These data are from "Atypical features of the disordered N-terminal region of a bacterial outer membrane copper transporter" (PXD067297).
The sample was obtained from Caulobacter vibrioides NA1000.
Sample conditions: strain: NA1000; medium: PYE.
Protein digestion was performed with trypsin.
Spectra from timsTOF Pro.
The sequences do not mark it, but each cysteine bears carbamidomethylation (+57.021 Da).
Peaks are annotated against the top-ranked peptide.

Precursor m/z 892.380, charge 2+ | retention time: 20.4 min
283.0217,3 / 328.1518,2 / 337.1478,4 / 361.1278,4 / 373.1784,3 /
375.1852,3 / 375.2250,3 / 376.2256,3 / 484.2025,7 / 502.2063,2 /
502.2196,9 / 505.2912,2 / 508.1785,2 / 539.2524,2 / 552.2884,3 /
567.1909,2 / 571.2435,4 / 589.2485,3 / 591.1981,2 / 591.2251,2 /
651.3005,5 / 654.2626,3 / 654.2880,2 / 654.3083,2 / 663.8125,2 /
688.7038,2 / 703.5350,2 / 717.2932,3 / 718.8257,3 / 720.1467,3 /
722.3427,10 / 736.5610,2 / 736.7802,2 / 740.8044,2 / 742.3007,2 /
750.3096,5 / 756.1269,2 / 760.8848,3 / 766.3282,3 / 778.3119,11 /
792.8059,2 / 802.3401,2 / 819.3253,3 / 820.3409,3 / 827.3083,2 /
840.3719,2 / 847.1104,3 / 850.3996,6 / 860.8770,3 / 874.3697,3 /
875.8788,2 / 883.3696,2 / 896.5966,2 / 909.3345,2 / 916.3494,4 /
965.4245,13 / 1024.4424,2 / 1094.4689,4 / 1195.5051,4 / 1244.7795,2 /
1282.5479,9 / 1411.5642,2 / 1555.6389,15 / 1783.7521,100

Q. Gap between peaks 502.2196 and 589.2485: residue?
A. It works out to 87.0289, which fits serine (S) (residue mass 87.0320).

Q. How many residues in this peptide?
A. Length: 16 residues.

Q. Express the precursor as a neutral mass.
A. Mass (neutral) 1782.745 Da, computed as (m/z − 1.00728) × 2.

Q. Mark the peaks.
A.
y_3	375.2250
y_5	651.3005
y_6	722.3427
y_7	850.3996
y_8	965.4245
y_9	1094.4689
y_10	1195.5051
y_11	1282.5479
y_12	1411.5642
y_14	1555.6389
y_14²⁺	778.3119
b_4	373.1784
b_5	502.2196
b_6	589.2485
b_8	819.3253
y_13-H2O²⁺	740.8044
b_5-H2O	484.2025
b_6-H2O	571.2435
b_9-H2O	916.3494
prec-H2O²⁺	883.3696
prec	1783.7521

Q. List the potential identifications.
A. {"DIGSESTEDQAM(+15.99)EDIK": "99%"}

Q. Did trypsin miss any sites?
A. No missed sites.

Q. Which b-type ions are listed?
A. b4, b5, b6 and b8.

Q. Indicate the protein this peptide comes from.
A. Alpha-S1-casein (CSN1S1, P02662, Bos taurus), residues 58 to 73.